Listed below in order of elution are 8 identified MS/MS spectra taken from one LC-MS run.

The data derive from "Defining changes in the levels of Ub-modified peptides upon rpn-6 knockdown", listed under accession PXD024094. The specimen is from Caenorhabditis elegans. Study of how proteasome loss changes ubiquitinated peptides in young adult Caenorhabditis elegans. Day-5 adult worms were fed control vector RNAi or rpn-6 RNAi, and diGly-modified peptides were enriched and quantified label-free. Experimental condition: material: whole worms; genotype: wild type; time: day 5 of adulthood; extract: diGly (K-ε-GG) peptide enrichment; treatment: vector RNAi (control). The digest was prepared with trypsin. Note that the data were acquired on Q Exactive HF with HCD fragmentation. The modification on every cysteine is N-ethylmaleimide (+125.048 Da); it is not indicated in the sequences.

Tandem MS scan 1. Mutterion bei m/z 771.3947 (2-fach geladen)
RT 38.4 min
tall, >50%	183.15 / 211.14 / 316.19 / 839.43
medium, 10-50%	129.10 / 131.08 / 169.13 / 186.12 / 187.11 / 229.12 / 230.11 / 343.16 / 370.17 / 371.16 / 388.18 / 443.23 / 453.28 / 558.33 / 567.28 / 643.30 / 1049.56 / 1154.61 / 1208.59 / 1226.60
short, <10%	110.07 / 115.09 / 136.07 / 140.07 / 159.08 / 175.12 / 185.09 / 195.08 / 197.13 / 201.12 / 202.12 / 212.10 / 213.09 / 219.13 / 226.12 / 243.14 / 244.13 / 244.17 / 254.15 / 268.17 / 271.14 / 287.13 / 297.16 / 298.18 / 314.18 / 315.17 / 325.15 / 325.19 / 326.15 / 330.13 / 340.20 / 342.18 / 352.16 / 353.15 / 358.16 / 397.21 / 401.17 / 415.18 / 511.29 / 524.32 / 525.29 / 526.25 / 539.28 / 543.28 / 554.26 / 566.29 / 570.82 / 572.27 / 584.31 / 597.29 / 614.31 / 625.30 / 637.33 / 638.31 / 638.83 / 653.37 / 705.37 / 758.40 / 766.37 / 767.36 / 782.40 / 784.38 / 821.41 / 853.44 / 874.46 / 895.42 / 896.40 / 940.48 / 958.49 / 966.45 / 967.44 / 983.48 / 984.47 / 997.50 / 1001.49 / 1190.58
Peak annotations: y2 = 219.13; y3 = 316.19; y4 = 558.33; y6 = 758.40; y8 = 958.49; y10 = 1154.61; b2 = 230.11; b3 = 287.13; b4 = 388.18; b6 = 584.31; b8 = 784.38; b10 = 984.47; b11 = 1226.60; y2-H2O = 201.12; y3-H2O = 298.18; y8-H2O = 940.48; b2-H2O = 212.10; b2-NH3 = 213.09; b4-H2O = 370.17; b4-NH3 = 371.16; b6-H2O = 566.29; b6-NH3 = 567.28; b7-H2O = 637.33; b7-NH3 = 638.31; b8-H2O = 766.37; b8-NH3 = 767.36; b9-H2O = 895.42; b9-NH3 = 896.40; b10-H2O = 966.45; b10-NH3 = 967.44; b11-H2O = 1208.59; a2 = 202.12; internal-PVA = 268.17; internal-AEE = 330.13; internal-PVAE = 397.21; internal-AEEA = 401.17; internal-EAK(+114.04) = 443.23; internal-K(+114.04)PI = 453.28; internal-AK(+114.04)PI = 524.32; internal-PVAEE = 526.25; internal-EEAK(+114.04) = 572.27; internal-PVAEEA = 597.29
Top hit: QTGTPVAEEAK(+114.04)PIS
Match probability: 99%
Also possible: none in contention
Molecular formula: C65H108N18O25
Theoretical neutral mass: 1540.7733 Da
Intensity explained: 47%
Backbone bonds with an ion: 8 of 13
Protein match: Uncharacterized protein F13E6.1 (F13E6.1, P55326)
Residues: 182-195

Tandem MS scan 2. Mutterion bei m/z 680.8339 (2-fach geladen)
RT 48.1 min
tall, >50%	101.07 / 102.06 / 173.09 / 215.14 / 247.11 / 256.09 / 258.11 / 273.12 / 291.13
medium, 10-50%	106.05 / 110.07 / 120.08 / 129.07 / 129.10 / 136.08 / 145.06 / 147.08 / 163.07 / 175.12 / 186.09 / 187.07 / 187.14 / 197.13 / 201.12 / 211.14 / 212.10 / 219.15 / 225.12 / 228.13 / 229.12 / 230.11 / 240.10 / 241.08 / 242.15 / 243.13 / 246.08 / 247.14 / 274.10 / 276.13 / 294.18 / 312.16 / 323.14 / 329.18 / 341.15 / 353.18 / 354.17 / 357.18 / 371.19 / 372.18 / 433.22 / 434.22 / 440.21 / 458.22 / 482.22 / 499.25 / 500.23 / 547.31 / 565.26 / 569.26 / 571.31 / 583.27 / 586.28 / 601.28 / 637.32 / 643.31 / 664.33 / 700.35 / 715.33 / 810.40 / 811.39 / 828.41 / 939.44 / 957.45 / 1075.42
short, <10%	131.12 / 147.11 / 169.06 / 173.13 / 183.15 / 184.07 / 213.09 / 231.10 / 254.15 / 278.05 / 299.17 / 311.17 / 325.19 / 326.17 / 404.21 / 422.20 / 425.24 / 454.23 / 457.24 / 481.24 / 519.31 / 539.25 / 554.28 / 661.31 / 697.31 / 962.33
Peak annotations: y1 = 106.05; y2 = 163.07; y3 = 291.13; y4 = 404.21; y6 = 661.31; b2 = 243.13; b3 = 372.18; b4 = 500.23; b5 = 601.28; b6 = 700.35; b7 = 828.41; b8 = 957.45; y2-H2O = 145.06; y3-H2O = 273.12; y3-NH3 = 274.10; y6-H2O = 643.31; b2-H2O = 225.12; b3-H2O = 354.17; b4-H2O = 482.22; b5-H2O = 583.27; b7-H2O = 810.40; b7-NH3 = 811.39; b8-H2O = 939.44; a1 = 102.06; a2 = 215.14; internal-IQG = 299.17; internal-QTV-H2O = 311.17; internal-QTV = 329.18; internal-IEQ-H2O = 353.18; internal-VQE = 357.18; internal-IEQ = 371.19; internal-QTVQ = 457.24; internal-EQTV = 458.22; internal-QEIQ = 499.25; immonium Q = 101.07
Top hit: EIEQTVQEIQGS
Match probability: 99%
Also possible: none in contention
Molecular formula: C56H93N15O24
Theoretical neutral mass: 1359.6518 Da
Intensity explained: 47%
Backbone bonds with an ion: 10 of 11
Protein match: Tropomyosin isoforms c/e (lev-11, Q27249)
Residues: 245-256

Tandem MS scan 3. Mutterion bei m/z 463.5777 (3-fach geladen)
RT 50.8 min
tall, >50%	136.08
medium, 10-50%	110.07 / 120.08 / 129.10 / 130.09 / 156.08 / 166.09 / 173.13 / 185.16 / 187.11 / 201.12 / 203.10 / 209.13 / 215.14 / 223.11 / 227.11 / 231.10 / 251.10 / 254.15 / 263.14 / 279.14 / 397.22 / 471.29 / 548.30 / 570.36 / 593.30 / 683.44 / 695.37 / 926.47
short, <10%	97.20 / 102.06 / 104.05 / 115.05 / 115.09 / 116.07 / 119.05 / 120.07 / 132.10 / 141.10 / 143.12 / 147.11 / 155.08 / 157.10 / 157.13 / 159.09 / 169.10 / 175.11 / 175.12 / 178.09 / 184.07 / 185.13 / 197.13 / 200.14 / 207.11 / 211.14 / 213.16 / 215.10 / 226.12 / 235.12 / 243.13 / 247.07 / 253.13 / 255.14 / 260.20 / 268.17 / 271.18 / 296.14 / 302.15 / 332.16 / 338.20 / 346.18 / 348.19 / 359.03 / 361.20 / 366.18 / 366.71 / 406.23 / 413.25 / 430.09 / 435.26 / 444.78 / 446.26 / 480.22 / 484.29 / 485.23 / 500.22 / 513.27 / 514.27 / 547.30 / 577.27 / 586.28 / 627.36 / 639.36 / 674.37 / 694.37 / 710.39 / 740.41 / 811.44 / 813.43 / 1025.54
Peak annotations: y1 = 156.08; y2 = 227.11; y4 = 397.22; y5 = 639.36; y6 = 710.39; y7 = 811.44; y7(2+) = 406.23; y8 = 926.47; y9 = 1025.54; y9(2+) = 513.27; b2 = 251.10; b3-H2O = 346.18; a2 = 223.11; internal-K(+114.04)GI = 413.25; internal-AK(+114.04)GI = 484.29; immonium H = 110.07; immonium Y = 136.08
Top hit: YSIVDTAK(+114.04)GIAH
Match probability: 99%
Also possible: none in contention
Molecular formula: C61H97N17O20
Theoretical neutral mass: 1387.7096 Da
Intensity explained: 28%
Backbone bonds with an ion: 9 of 11
Protein match: Plant Late Embryo Abundant (LEA) related (lea-1, H2FLL1)
Residues: 1182-1193

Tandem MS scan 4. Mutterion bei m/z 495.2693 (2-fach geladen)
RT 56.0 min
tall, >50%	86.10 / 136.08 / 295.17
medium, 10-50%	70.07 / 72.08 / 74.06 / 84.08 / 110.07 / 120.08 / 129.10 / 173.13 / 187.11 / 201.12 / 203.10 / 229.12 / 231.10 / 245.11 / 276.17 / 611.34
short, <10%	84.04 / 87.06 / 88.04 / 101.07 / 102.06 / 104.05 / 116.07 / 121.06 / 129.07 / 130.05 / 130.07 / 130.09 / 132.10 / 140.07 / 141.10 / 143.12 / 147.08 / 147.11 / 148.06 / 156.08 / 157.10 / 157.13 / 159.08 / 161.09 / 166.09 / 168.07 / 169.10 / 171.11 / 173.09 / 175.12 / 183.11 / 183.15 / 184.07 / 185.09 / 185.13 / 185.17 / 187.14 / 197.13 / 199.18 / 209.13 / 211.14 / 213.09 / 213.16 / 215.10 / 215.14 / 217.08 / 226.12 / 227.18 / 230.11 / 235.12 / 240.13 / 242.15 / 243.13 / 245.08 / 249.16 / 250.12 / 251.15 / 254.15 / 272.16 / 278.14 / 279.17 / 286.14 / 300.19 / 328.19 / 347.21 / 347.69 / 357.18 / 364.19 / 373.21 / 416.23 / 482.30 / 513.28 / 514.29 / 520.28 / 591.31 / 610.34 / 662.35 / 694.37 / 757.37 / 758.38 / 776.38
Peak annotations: y1 = 148.06; y2 = 245.11; y3 = 373.21; y4 = 520.28; y5 = 591.31; y6 = 662.35; b2 = 229.12; b3 = 328.19; y1-H2O = 130.05; a2 = 201.12; a3 = 300.19; internal-VAA = 242.15; internal-DVA = 286.14; internal-AFK = 347.21; internal-DVAA = 357.18; immonium P = 70.07; immonium V = 72.08; immonium E-H2O = 84.04; immonium K-NH3 = 84.08; immonium L/I = 86.10; immonium D = 88.04; immonium E = 102.06; immonium F = 120.08
Top hit: LDVAAFKPE
Match probability: 90%
Also possible: none in contention
Molecular formula: C46H72N10O14
Theoretical neutral mass: 988.5229 Da
Intensity explained: 39%
Backbone bonds with an ion: 7 of 8
Protein match: Stress-induced protein 1 (sip-1, Q20363)
Residues: 57-65

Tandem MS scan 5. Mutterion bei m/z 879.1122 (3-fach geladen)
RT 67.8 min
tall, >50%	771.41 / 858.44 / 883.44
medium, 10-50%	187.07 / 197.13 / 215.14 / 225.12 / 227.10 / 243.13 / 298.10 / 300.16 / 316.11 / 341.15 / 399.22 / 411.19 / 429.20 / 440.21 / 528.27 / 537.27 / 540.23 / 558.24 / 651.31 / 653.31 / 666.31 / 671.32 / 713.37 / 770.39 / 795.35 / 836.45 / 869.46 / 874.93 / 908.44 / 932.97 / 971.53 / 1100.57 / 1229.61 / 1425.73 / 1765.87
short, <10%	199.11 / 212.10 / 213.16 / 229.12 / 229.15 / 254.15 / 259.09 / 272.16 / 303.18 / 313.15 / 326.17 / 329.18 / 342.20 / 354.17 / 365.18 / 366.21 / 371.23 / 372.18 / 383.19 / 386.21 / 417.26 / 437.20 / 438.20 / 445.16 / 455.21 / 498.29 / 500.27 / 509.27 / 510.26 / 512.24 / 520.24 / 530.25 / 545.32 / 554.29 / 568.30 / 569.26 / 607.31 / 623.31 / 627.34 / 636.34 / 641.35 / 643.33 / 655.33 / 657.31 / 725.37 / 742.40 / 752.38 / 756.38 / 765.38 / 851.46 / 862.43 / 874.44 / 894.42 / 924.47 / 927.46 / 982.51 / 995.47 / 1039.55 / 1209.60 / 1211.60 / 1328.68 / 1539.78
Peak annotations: y2 = 417.26; y3 = 545.32; y5 = 771.41; y5(2+) = 386.21; y6 = 858.44; y7 = 971.53; y8 = 1100.57; y9 = 1229.61; y10 = 1328.68; y11 = 1425.73; y11(2+) = 713.37; y12 = 1539.78; y14 = 1765.87; y14(2+) = 883.44; y15(2+) = 932.97; y16(2+) = 982.51; b2 = 243.13; b3 = 372.18; b4 = 429.20; b5 = 558.24; b6 = 671.32; b7 = 770.39; b8 = 869.46; b11 = 1209.60; y9-H2O = 1211.60; y14-H2O(2+) = 874.44; y14-NH3(2+) = 874.93; y15-NH3(2+) = 924.47; b2-H2O = 225.12; b3-H2O = 354.17; b4-H2O = 411.19; b5-H2O = 540.23; b6-H2O = 653.31; b7-H2O = 752.38; b8-H2O = 851.46; a2 = 215.14; a5 = 530.25; a6 = 643.33; a7 = 742.40; internal-EG = 187.07; internal-VP = 197.13; internal-PE-CO = 199.11; internal-NP = 212.10; internal-LV = 213.16; internal-PE = 227.10; internal-VE = 229.12; internal-EE = 259.09; internal-EGE-H2O = 298.10; internal-IEG = 300.16; internal-EGE = 316.11; internal-VPE = 326.17; internal-PEN = 341.15; internal-ELV = 342.20; internal-GELV = 399.22; internal-PENP = 438.20; internal-VPEN = 440.21; internal-PVEE = 455.21; internal-PENPV = 537.27; internal-PVEEI = 568.30; internal-PVEEIS = 655.33; internal-PENPVE = 666.31
Top hit: EIEGELVVPENPVEEISPEQK(+114.04)R isolated at M+1
Match probability: 99%
Also possible: none in contention
Molecular formula: C113H184N30O42
Theoretical neutral mass: 2633.3184 Da
Intensity explained: 82%
Backbone bonds with an ion: 17 of 21
Protein match: Tetratricopeptide SHNi-TPR domain-containing protein (nasp-2, O17687)
Residues: 113-134

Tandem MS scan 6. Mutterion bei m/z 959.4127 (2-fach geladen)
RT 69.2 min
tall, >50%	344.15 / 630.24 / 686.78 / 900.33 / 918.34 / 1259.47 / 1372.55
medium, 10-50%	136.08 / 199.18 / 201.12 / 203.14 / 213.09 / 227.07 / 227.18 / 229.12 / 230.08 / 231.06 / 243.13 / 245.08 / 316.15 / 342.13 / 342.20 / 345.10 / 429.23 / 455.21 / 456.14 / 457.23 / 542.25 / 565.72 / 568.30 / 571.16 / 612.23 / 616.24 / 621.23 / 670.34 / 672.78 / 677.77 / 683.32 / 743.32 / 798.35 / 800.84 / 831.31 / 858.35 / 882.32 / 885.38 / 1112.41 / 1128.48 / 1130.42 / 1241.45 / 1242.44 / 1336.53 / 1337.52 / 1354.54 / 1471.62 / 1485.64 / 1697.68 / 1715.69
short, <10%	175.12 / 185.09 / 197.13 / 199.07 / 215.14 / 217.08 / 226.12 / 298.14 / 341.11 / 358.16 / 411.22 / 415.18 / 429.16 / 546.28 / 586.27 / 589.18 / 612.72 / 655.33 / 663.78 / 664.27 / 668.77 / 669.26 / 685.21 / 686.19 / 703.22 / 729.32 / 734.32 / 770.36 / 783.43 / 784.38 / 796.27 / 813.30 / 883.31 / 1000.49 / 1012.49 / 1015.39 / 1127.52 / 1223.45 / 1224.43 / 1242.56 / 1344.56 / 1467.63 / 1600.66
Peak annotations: y2 = 203.14; y5 = 546.28; y9 = 1000.49; b2 = 245.08; b6 = 589.18; b7 = 703.22; b8 = 831.31; b9 = 918.34; b10 = 1015.39; b11 = 1130.42; b11(2+) = 565.72; b12 = 1259.47; b12(2+) = 630.24; b13 = 1372.55; b13(2+) = 686.78; b14 = 1485.64; b14(2+) = 743.32; b15 = 1600.66; b15(2+) = 800.84; b16 = 1715.69; b16(2+) = 858.35; y4-H2O = 415.18; b2-H2O = 227.07; b4-H2O = 341.11; b5-H2O = 456.14; b6-H2O = 571.16; b7-H2O = 685.21; b7-NH3 = 686.19; b8-H2O = 813.30; b9-H2O = 900.33; b11-H2O = 1112.41; b12-H2O = 1241.45; b12-NH3 = 1242.44; b12-H2O(2+) = 621.23; b13-H2O = 1354.54; b13-H2O(2+) = 677.77; b14-H2O = 1467.63; b14-H2O(2+) = 734.32; b16-H2O = 1697.68; a2 = 217.08; a13 = 1344.56; internal-SP = 185.09; internal-LI-CO = 199.18; internal-ID-CO = 201.12; internal-PD = 213.09; internal-EL-CO = 215.14; internal-LI = 227.18; internal-ID = 229.12; internal-DN = 230.08; internal-DD = 231.06; internal-EL = 243.13; internal-PDE = 342.13; internal-LID = 342.20; internal-IDD = 344.15; internal-DDN = 345.10; internal-DEL = 358.16; internal-SPDE = 429.16; internal-PDEL = 455.21; internal-LIDD = 457.23; internal-PDELI = 568.30; internal-PDELID = 683.32
Top hit: EDGGDDNKSPDELIDDLA
Match probability: 99%
Also possible: none in contention
Molecular formula: C77H120N20O37
Theoretical neutral mass: 1916.8123 Da
Intensity explained: 78%
Backbone bonds with an ion: 12 of 17
Protein match: Nuclear anchorage protein 1 (anc-1, Q9N4M4)

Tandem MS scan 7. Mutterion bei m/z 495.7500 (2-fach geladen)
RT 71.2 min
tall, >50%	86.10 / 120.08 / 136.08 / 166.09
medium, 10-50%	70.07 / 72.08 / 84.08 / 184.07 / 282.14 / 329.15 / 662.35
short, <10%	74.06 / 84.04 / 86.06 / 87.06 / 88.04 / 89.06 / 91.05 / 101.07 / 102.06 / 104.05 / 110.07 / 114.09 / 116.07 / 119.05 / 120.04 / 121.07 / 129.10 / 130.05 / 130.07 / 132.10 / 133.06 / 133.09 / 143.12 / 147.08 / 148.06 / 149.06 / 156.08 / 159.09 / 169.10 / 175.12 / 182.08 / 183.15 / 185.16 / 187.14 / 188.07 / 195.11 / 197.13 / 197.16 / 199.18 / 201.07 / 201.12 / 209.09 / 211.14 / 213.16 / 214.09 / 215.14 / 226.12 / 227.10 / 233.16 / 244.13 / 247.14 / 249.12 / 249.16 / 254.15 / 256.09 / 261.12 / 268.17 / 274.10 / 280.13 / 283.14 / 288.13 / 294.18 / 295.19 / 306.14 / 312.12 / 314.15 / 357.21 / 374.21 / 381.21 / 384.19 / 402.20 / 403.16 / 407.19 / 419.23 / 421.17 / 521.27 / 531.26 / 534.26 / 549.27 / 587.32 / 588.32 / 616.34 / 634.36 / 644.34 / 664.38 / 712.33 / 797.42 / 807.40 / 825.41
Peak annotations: y1 = 166.09; y2 = 329.15; b2 = 244.13; b4 = 402.20; b5 = 549.27; b6 = 662.35; b7 = 825.41; b2-H2O = 226.12; b2-NH3 = 227.10; b3-H2O = 283.14; b4-H2O = 384.19; b5-H2O = 531.26; b6-H2O = 644.34; b7-H2O = 807.40; a5 = 521.27; a6 = 634.36; a7 = 797.42; internal-TF = 249.12; internal-DGT-H2O = 256.09; internal-DGT = 274.10; internal-GTF-H2O = 288.13; internal-GTF = 306.14; internal-GTFI = 419.23; internal-DGTF = 421.17; immonium T = 74.06; immonium K-NH3 = 84.08; immonium L/I = 86.10; immonium D = 88.04; immonium F = 120.08; immonium Y = 136.08
Top hit: KDGTFIYF
Match probability: 98%
Also possible: none in contention
Molecular formula: C49H67N9O13
Theoretical neutral mass: 989.4858 Da
Intensity explained: 64%
Backbone bonds with an ion: 5 of 7
Protein match: Large ribosomal subunit protein uL14 (rpl-23, P48158)
Residues: 91-98

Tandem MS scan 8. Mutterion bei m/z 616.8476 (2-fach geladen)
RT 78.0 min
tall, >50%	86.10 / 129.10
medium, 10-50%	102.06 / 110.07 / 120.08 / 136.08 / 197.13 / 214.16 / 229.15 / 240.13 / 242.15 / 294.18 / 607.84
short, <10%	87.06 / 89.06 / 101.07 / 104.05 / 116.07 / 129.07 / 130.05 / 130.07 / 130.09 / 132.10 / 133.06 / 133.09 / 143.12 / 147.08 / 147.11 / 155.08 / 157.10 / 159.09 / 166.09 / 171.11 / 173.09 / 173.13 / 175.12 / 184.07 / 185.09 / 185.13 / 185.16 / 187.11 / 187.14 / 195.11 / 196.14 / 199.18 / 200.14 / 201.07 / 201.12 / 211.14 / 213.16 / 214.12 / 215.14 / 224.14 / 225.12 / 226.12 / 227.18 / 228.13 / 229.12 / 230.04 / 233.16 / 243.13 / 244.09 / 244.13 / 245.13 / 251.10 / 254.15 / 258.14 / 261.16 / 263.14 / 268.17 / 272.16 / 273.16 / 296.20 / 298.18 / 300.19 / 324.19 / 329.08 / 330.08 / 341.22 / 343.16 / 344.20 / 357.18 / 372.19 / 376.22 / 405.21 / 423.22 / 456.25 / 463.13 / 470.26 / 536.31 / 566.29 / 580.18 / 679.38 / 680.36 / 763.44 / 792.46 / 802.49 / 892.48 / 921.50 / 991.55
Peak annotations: y1 = 166.09; y2 = 294.18; y3 = 423.22; y4 = 536.31; y6 = 763.44; y7 = 892.48; y8 = 991.55; b2 = 242.15; b3 = 341.22; b4 = 470.26; y3-H2O = 405.21; b2-H2O = 224.14; b2-NH3 = 225.12; b3-NH3 = 324.19; b5-H2O = 566.29; b6-H2O = 679.38; b6-NH3 = 680.36; b7-H2O = 792.46; b8-H2O = 921.50; a1 = 101.07; a2 = 214.16; precursor-H2O(2+) = 607.84; internal-VEN = 343.16; internal-ENL = 357.18; internal-LVEN = 456.25; immonium L/I = 86.10; immonium N = 87.06; immonium E = 102.06; immonium F = 120.08
Top hit: QLVENLIEKF
Match probability: 99%
Also possible: none in contention
Molecular formula: C57H93N13O17
Theoretical neutral mass: 1231.6812 Da
Intensity explained: 42%
Backbone bonds with an ion: 7 of 9
Protein match: Vitellogenin-2 (vit-2, P05690)
Residues: 789-798